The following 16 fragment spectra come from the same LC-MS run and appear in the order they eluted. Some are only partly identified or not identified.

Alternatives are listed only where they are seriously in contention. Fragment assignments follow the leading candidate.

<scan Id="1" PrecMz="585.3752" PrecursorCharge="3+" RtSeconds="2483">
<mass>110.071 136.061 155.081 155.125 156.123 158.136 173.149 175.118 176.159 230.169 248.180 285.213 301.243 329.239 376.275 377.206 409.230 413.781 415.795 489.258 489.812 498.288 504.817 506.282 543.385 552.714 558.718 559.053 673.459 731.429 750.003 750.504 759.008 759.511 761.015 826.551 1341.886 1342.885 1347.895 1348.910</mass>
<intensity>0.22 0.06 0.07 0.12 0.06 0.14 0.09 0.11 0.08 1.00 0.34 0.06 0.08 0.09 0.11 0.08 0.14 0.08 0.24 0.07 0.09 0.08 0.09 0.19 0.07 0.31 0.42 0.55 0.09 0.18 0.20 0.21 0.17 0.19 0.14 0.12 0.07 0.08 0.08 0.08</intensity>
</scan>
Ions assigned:
ion	m/z
y1	376.275
y3²⁺	415.795
b1	329.239
b4-H3PO4	826.551
b4-H3PO4²⁺	413.781
a1	301.243
precursor-H3PO4³⁺	552.714
intact tag	230.169
Shortlist:
  [+229.1629]-VAK[+229.1629]S[+79.9663]PK[+229.1629]K[+229.1629] - 35%

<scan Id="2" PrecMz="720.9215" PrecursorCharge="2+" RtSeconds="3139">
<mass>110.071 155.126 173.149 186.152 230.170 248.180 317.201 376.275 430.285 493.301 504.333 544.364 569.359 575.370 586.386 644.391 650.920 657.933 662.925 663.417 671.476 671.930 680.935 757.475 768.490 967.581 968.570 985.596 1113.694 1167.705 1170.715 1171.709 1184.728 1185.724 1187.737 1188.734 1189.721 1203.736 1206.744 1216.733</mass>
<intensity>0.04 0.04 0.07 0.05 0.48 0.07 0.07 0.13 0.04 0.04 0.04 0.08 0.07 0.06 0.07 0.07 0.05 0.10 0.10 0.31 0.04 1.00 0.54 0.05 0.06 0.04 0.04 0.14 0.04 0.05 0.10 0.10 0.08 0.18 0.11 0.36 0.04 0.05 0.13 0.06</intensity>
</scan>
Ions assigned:
ion	m/z
y1	376.275
y2	504.333
y3	575.370
b1	317.201
b2	430.285
b3	586.386
y4-H3PO4	644.391
y5-H3PO4	757.475
b3-NH3	569.359
b5-H3PO4	768.490
b7-H3PO4	967.581
precursor-H3PO4²⁺	671.930
intact tag	230.170
Shortlist:
  [+229.1629]-SLRLS[+79.9663]AQK[+229.1629] - 95%
Formula: C54[13C]8H112N15[15N]2O19P; Source protein: Targeting protein for Xklp2 (TPX2, Q9ULW0); Position in protein: 121-128; Order not fixed by the main ion series: L4-S5

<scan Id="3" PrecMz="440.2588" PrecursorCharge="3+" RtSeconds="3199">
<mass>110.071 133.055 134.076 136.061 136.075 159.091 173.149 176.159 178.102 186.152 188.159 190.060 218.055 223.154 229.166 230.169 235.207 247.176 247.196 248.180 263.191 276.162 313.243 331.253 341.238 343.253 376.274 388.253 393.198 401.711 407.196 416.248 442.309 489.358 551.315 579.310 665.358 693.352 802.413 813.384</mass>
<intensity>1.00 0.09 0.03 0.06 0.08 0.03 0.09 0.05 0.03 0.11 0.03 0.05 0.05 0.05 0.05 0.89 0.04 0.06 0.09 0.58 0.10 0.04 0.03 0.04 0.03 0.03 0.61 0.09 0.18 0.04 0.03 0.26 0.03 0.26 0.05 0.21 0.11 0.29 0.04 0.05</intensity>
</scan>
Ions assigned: none made
Shortlist: no reliable match

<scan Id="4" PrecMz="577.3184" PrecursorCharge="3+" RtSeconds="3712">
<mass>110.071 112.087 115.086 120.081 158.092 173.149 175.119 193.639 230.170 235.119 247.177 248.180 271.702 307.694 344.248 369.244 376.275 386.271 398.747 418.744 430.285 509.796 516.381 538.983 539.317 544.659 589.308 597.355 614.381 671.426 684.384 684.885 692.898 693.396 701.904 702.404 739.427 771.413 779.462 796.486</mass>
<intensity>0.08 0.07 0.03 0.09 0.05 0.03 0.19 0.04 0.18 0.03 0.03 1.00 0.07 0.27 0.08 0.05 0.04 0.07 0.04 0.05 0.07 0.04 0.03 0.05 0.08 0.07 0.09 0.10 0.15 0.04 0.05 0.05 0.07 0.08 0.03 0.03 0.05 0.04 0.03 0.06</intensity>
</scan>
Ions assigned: none made
Shortlist: no confident match

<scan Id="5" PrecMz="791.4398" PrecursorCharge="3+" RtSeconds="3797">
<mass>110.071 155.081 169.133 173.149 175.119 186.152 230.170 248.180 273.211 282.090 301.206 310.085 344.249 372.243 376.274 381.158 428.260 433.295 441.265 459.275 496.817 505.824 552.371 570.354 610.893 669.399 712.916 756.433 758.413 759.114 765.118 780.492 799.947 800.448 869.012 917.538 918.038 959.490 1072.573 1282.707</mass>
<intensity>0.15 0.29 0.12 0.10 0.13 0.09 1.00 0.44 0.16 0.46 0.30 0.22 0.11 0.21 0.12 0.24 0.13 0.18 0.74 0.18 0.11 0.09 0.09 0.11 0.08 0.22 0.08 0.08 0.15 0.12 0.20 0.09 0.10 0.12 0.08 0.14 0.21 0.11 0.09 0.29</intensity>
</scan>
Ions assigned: none made
Shortlist: no peptide assigned

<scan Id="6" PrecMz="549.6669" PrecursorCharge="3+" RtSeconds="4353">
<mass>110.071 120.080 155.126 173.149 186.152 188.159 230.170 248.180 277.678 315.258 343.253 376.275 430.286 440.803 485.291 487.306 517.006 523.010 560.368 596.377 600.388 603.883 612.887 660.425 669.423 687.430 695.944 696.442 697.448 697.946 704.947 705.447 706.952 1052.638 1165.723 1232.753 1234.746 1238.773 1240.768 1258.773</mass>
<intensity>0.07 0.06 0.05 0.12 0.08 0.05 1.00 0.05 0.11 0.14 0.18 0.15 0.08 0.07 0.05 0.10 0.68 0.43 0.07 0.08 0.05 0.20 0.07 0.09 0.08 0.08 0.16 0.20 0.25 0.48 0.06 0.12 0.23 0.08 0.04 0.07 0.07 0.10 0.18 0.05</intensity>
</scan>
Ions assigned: none made
Shortlist: unknown

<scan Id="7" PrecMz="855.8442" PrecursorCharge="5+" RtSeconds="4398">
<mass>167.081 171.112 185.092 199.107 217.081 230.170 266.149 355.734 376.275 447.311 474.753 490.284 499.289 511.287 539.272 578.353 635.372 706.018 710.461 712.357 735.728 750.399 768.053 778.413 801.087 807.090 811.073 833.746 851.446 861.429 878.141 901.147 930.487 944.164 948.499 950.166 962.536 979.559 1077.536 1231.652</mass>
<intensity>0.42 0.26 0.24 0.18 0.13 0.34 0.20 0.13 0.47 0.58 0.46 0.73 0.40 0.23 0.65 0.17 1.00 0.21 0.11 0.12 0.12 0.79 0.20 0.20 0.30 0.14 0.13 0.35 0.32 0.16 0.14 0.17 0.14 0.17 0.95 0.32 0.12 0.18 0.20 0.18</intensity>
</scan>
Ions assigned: none made
Shortlist: unknown

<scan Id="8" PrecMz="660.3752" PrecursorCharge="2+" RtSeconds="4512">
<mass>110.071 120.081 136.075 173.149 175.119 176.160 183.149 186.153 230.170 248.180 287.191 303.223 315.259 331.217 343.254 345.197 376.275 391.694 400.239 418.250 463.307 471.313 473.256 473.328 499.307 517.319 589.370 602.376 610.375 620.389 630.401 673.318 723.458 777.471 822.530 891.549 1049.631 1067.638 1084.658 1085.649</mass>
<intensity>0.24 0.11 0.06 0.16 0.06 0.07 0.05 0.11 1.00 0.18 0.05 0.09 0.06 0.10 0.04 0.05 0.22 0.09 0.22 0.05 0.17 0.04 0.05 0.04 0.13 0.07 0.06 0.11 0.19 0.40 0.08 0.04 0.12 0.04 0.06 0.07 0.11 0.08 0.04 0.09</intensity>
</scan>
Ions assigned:
ion	m/z
y1	376.275
y2	463.307
y3	610.375
y4	723.458
y5	822.530
b1	331.217
y6-H3PO4	891.549
b2-H3PO4	400.239
b3-H3PO4	499.307
a1	303.223
imm(F)	120.081
intact tag	230.170
Shortlist:
  [+229.1629]-TS[+79.9663]VLFSK[+229.1629] - 95%
Formula: C52[13C]8H101N10[15N]2O18P; Source protein: Peregrin (BRPF1, P55201); Position in protein: 890-896; Order not fixed by the main ion series: none

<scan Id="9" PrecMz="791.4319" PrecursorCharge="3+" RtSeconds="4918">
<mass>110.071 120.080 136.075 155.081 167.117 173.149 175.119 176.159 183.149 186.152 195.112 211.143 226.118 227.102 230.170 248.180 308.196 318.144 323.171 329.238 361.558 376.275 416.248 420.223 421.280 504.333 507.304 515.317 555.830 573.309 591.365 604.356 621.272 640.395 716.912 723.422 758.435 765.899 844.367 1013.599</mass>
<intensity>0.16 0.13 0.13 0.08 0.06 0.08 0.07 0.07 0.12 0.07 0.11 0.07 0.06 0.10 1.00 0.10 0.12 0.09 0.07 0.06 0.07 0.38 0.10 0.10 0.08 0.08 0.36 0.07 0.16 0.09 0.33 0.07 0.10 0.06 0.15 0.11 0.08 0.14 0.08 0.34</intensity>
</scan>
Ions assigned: none made
Shortlist: unassigned

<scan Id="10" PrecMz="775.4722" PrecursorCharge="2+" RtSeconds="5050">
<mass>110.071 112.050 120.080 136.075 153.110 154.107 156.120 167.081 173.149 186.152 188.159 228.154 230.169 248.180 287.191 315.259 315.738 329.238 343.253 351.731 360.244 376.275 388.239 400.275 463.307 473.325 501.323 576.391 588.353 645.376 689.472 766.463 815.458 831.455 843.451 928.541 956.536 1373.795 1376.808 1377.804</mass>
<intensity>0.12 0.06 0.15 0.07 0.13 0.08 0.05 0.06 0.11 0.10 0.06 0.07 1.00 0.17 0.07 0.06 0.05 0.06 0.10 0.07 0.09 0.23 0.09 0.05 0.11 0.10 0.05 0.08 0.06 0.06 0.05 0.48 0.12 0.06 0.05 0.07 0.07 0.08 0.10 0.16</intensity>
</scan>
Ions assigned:
ion	m/z
y1	376.275
b1	343.253
b5	815.458
a1	315.259
precursor-H2O²⁺	766.463
intact tag	230.169
Shortlist:
  [+229.1629]-LEETLVM[+15.9949]LK[+229.1629] - 15%
  [+229.1629]-GTGRREISSK[+229.1629] via the M+1 peak - 10%
More than one peptide fits the precursor and some of the fragments.

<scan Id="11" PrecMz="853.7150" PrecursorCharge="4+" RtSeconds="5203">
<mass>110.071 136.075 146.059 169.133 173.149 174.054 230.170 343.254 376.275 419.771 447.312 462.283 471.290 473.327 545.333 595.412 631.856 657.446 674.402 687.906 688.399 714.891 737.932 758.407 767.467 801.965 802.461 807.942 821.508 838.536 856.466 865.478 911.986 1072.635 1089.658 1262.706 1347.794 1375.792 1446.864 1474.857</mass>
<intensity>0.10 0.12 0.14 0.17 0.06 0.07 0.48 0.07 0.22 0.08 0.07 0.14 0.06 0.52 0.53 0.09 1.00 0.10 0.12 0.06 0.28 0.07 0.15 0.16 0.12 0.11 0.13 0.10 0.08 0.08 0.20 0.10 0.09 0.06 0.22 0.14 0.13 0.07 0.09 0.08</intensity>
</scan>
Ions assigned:
ion	m/z
y1	376.275
y2	473.327
b1	343.254
imm(Y)	136.075
intact tag	230.170
Shortlist:
  [+229.1629]-LPGGQWIYMSDNYTDVNGEK[+229.1629]VLPK[+229.1629] - 25%

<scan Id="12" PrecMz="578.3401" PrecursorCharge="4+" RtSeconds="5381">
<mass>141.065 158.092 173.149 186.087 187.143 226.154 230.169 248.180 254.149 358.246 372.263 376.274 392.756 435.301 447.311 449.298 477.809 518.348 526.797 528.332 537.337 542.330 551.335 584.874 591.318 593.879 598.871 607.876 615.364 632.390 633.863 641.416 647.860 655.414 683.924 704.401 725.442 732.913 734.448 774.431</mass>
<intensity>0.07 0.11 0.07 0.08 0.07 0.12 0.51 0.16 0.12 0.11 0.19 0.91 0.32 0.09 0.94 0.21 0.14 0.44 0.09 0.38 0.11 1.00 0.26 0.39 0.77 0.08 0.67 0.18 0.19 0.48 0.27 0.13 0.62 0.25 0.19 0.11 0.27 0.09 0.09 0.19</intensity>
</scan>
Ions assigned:
ion	m/z
y1	376.274
y2	447.311
y3	518.348
y4	632.390
b2²⁺	358.246
b5²⁺	526.797
b6²⁺	591.318
b7²⁺	647.860
b8²⁺	704.401
b9²⁺	732.913
y4-NH3	615.364
b3-H3PO4²⁺	392.756
b4-H3PO4²⁺	449.298
b5-H3PO4²⁺	477.809
b6-H3PO4²⁺	542.330
b7-H3PO4²⁺	598.871
b8-H3PO4²⁺	655.414
b9-H3PO4²⁺	683.924
b10-H3PO4²⁺	734.448
b10-H2O²⁺	774.431
internal NA-CO	158.092
internal NA	186.087
intact tag	230.169
Shortlist:
  [+229.1629]-K[+229.1629]QS[+79.9663]LGELIGTLNAAK[+229.1629] - 99%
Formula: C91[13C]12H180N22[15N]3O31P; Source protein: Triosephosphate isomerase (TPI1, P60174); Position in protein: 19-33; Order not fixed by the main ion series: K1-Q2, S3-G5, T10-L11

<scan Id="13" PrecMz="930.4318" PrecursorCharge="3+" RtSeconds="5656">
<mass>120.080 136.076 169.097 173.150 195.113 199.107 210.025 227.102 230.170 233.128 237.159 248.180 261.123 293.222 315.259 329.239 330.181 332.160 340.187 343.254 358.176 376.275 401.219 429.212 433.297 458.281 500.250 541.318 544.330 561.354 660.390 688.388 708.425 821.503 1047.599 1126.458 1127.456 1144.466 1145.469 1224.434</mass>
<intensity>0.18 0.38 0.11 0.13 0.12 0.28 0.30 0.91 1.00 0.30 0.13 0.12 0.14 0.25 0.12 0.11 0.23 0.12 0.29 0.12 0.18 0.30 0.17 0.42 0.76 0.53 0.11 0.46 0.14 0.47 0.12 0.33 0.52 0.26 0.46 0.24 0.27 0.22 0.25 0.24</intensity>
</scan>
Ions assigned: none made
Shortlist: none found

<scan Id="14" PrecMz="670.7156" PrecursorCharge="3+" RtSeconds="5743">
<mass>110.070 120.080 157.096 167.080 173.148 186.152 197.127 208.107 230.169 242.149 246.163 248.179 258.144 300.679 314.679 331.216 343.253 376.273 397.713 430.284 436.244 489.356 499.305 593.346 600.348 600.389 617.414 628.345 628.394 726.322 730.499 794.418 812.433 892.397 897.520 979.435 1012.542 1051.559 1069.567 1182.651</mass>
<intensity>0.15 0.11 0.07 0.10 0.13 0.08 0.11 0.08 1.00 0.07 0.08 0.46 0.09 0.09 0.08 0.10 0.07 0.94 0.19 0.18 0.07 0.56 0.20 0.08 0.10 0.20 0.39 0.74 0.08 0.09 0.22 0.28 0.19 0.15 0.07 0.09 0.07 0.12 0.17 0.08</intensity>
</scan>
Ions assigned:
ion	m/z
y1	376.273
y2	489.356
y3	617.414
y4	730.499
b1	331.216
b2	430.284
b4	726.322
y3-NH3	600.389
b3-H3PO4	499.305
b4-H3PO4	628.345
b6-H3PO4	812.433
b6-H2O	892.397
b8-H3PO4	1012.542
b9-H3PO4	1069.567
b10-H3PO4	1182.651
internal LQ	242.149
internal LSG	258.144
intact tag	230.169
Shortlist:
  [+229.1629]-TVS[+79.9663]EPSLSGLLQIK[+229.1629] - 99%
Formula: C81[13C]8H155N18[15N]2O29P; Source protein: Methylcytosine dioxygenase TET2 (TET2, Q6N021); Position in protein: 97-110; Order not fixed by the main ion series: S3-E4, P5-L10

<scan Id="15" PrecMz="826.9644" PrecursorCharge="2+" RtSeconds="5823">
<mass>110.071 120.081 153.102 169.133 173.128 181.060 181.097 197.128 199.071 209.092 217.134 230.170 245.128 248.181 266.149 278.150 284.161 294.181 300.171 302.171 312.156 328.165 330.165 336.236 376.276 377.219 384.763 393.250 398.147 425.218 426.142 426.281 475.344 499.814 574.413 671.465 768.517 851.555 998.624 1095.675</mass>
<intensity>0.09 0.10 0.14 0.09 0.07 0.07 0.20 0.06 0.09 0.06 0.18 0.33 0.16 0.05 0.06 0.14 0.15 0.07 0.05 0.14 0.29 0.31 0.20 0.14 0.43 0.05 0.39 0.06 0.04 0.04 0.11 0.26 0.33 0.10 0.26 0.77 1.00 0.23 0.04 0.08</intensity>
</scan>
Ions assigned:
ion	m/z
y1	376.276
y2	475.344
y4	671.465
internal PDV	312.156
intact tag	230.170
Shortlist:
  [+42.0106]-MNALANIPDVPVK[+229.1629] - 15%
  [+42.0106]-MNALANIPDPVVK[+229.1629] - 10%
The peaks leave doubt about the order of one residue pair.

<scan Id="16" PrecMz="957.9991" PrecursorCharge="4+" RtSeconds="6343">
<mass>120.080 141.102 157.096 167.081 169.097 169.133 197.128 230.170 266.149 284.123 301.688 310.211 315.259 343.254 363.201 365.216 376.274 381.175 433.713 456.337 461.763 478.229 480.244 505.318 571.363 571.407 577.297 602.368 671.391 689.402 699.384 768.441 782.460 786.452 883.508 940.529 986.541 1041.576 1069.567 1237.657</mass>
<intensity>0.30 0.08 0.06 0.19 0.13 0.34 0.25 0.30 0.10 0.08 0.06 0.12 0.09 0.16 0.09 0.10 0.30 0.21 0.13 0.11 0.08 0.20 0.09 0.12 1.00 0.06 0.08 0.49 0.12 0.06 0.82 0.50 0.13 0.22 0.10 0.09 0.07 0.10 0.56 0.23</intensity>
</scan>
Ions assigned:
ion	m/z
y1	376.274
y2	505.318
y3	602.368
y3²⁺	301.688
y5²⁺	433.713
b1	343.254
b2	456.337
b3	571.363
b5	782.460
b6	883.508
b7	940.529
b8	1069.567
b10	1237.657
y4-H3PO4	671.391
y5-H3PO4	768.441
y7-H3PO4	986.541
a1	315.259
a8	1041.576
internal PA-CO	141.102
internal PA	169.097
internal PV-CO	169.133
internal PV	197.128
internal PAP	266.149
internal GEP	284.123
internal PVL	310.211
internal PPPA	363.201
internal PAPV	365.216
internal PPAD	381.175
internal PPPAD	478.229
internal PPADV	480.244
internal PPPADV	577.297
imm(F)	120.080
intact tag	230.170
Shortlist:
  [+229.1629]-ILDPNTGEPAPVLSSPPPADVSTFLAFPS[+79.9663]PEK[+229.1629] - 80%

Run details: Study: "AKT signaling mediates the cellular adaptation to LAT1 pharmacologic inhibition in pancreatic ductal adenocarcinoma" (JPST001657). The sample is from Homo sapiens. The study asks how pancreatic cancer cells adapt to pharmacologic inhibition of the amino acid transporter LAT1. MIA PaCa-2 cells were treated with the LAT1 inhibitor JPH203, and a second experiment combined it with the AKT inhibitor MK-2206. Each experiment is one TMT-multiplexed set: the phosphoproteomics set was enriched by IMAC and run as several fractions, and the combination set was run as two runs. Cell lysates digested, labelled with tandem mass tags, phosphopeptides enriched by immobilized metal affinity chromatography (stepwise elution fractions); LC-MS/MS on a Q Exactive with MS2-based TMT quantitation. Enzyme: trypsin. Acquisition instrument: Q Exactive.